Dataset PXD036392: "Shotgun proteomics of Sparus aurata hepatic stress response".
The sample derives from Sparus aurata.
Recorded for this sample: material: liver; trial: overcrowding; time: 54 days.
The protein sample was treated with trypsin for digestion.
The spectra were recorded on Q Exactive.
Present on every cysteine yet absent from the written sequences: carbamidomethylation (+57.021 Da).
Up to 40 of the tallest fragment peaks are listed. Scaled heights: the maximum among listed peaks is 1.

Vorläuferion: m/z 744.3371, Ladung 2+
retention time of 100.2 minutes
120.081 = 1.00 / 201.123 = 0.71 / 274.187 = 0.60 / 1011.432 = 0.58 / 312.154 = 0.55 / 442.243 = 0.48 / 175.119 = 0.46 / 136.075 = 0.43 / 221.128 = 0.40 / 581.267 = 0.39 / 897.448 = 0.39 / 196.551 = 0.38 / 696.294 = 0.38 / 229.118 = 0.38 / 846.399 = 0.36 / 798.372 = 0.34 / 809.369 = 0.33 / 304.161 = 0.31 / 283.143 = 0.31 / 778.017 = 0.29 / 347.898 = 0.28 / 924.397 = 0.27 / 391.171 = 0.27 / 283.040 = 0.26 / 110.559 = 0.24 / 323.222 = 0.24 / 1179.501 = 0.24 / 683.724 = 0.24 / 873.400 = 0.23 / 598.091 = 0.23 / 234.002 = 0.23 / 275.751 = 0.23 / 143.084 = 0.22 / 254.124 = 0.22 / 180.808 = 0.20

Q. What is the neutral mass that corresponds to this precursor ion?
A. 1486.660 Da = 2 × (m/z − 1.00728).

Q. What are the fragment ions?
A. 120.081 = Imm-F; 175.119 = y1; 201.123 = a2; 229.118 = b2; 312.154 = b3-H2O; 581.267 = y5; 696.294 = y6; 809.369 = y7; 924.397 = y8; 1011.432 = y9

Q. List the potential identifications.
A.
1) DLTFSDIDSTSMR (99%)

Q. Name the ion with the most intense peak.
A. For m/z 120.081, the assignment is Imm-F: the immonium ion of phenylalanine.

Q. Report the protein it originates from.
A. Fibronectin (FN1, A0A671XN03), residues 1712 to 1724.

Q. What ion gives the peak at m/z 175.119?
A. The identity of the m/z 175.119 peak is y1: the last residue (R), charge 1+.

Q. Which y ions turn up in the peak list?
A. y1, y5, y6, y7, y8 and y9.